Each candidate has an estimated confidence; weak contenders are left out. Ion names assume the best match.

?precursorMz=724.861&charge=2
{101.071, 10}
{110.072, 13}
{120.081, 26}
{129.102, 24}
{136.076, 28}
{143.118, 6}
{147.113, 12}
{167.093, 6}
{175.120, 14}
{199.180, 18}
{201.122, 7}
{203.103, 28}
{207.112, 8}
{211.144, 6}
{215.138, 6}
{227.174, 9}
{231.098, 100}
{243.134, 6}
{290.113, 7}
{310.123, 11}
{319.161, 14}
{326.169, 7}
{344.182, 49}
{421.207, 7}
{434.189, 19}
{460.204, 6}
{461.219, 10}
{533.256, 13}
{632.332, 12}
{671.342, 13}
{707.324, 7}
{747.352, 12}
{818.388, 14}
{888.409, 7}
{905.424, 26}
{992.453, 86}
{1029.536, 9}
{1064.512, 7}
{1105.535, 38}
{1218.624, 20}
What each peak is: 147.113: y1 +K, 319.161: y3 +GD, 434.189: y4 +D, 533.256: y5 +V, 632.332: y6 +V, 747.352: y7 +D, 818.388: y8 +A, 905.424: y9 +S, 992.453: y10 +S, 1105.535: y11 +L, 1218.624: y12 +L, 231.098: b2 +TE, 344.182: b3 +L, 129.102: y1-H2O, 326.169: b3-H2O, 203.103: a2, 199.180: internal-LL-CO, 201.122: internal-LS, 215.138: internal-EL-CO, 227.174: internal-LL, 243.134: internal-EL
Best hit: TELLSSADVVDGDK, 99%
Modifications: none; Chemical formula: C60H101N15O26; Matched intensity: 72%; Order not shown by the fragments: T1-E2, G12-D13

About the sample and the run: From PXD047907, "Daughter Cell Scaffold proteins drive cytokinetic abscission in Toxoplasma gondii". The sample comes from Toxoplasma gondii GT1. The study characterises Daughter Cell Scaffold proteins (DCS1, DCS2, PP2A-B2/DCS3) needed for cytokinetic abscission in Toxoplasma gondii tachyzoites. HA-tagged auxin-degradable strains and the parental Tir1 strain were used in anti-HA co-immunoprecipitations, with input and bound fractions analysed by mass spectrometry to find interacting partners. Proteins were subjected to digestion with trypsin. Spectrometer: Q Exactive.